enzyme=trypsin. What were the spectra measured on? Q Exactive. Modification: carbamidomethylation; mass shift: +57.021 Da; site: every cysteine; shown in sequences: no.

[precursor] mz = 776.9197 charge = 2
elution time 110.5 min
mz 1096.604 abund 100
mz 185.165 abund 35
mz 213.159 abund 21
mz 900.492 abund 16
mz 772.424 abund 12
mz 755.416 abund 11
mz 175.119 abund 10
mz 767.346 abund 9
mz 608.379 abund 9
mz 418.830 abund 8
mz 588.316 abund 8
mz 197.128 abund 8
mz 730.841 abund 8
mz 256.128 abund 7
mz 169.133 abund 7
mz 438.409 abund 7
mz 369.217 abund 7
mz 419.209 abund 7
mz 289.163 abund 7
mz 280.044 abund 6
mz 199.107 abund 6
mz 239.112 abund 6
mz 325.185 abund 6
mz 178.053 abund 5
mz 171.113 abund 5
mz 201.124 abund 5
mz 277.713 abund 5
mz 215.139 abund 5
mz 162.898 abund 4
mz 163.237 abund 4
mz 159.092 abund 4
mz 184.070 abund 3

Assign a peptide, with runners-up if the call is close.
1) VLEDPVQQLLENR	99%

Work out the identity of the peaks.
- y9, 1096.604
- a2, 185.165
- b2, 213.159
- y7, 900.492
- y6, 772.424
- y6-17, 755.416
- y1, 175.119
- internal PV, 197.128
- internal PV-28, 169.133
- y2, 289.163
- internal PVQ, 325.185

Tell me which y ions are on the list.
y1, y2, y6, y7 and y9.

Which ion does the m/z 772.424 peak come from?
The peak at m/z 772.424 is assigned to y6, which represents the last 6 residues (QLLENR), charge 1+.

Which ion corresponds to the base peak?
The ion y9 gives the peak at m/z 1096.604; it corresponds to the last 9 residues (PVQQLLENR), charge 1+.